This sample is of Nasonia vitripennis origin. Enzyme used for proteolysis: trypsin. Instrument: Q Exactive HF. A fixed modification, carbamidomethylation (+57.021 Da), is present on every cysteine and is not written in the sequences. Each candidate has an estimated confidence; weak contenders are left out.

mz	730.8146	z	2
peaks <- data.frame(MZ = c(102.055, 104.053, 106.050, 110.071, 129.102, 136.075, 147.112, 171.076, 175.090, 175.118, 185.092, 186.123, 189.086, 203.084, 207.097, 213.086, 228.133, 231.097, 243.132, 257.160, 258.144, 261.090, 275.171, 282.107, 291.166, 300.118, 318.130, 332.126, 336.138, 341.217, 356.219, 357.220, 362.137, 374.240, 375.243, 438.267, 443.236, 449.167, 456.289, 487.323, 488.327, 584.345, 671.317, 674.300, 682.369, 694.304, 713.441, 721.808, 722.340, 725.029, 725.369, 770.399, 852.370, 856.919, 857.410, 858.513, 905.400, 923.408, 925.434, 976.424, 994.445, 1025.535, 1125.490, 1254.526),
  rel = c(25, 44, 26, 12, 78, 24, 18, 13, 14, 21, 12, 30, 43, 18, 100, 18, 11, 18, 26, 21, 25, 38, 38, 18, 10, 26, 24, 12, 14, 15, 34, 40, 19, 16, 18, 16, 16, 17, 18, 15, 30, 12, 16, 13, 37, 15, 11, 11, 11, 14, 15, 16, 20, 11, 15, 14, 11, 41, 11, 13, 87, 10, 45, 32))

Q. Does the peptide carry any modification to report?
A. No, nothing to report.

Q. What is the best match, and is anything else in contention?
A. GKYSEESAAAMETS
Conf.: firm

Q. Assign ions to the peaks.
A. 102.055: immonium E; 104.053: immonium M; 106.050: y(1); 136.075: immonium Y; 186.123: b(2); 189.086: y(2)-H2O; 207.097: y(2); 318.130: y(3)-H2O; 332.126: int(AME); 336.138: y(3); 362.137: int(MET); 449.167: y(4)-H2O; 694.304: b(6); 721.808: precursor-H2O²⁺; 852.370: b(8); 905.400: b(9)-H2O; 923.408: b(9); 994.445: b(10); 1125.490: b(11); 1254.526: b(12)